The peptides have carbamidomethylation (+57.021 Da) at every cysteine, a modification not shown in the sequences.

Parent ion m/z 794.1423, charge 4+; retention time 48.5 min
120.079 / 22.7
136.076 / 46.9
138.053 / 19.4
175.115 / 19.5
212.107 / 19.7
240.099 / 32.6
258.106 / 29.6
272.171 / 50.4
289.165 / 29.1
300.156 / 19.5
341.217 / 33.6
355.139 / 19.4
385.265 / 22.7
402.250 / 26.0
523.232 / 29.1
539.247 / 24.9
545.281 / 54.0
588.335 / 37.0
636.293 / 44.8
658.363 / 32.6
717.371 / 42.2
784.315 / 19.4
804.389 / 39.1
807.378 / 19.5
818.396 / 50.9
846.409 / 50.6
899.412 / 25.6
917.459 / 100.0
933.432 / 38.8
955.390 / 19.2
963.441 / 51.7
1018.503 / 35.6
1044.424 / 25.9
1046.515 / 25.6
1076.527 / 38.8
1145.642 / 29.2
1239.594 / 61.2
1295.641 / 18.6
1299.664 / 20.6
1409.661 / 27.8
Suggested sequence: KSDLFQEDLYPPTAGPDPALTAEEWLGGR
ID confidence: 0.90
Calculated monoisotopic mass: 3172.5353 Da | Share of listed intensity explained: 43% | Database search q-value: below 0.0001 | Protein match: Coronin-1A (CORO1A, P31146) | Location: 355-383 | Taxon: Homo sapiens | Measured neutral mass: 3172.540 Da | Stretches of unproven order: K1-D8, P11-D17, P18-L20, G27-R29
Ion assignments:
120.079 / 22.7 = imm. F
136.076 / 46.9 = imm. Y
138.053 / 19.4 = ?
175.115 / 19.5 = ?
212.107 / 19.7 = ?
240.099 / 32.6 = ?
258.106 / 29.6 = ?
272.171 / 50.4 = ?
289.165 / 29.1 = y3
300.156 / 19.5 = ?
341.217 / 33.6 = ?
355.139 / 19.4 = ?
385.265 / 22.7 = ?
402.250 / 26.0 = y4
523.232 / 29.1 = ?
539.247 / 24.9 = int PTAGPD
545.281 / 54.0 = ?
588.335 / 37.0 = y5
636.293 / 44.8 = ?
658.363 / 32.6 = ?
717.371 / 42.2 = y6
784.315 / 19.4 = ?
804.389 / 39.1 = ?
807.378 / 19.5 = ?
818.396 / 50.9 = ?
846.409 / 50.6 = y7
899.412 / 25.6 = ?
917.459 / 100.0 = y8
933.432 / 38.8 = ?
955.390 / 19.2 = ?
963.441 / 51.7 = b8
1018.503 / 35.6 = y9
1044.424 / 25.9 = ?
1046.515 / 25.6 = ?
1076.527 / 38.8 = b9
1145.642 / 29.2 = ?
1239.594 / 61.2 = b10
1295.641 / 18.6 = ?
1299.664 / 20.6 = y12
1409.661 / 27.8 = ?

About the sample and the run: Species in the dataset: Homo sapiens and Trypanosoma cruzi cruzi. The peptides come from proteins digested with trypsin. Run on TripleTOF 6600.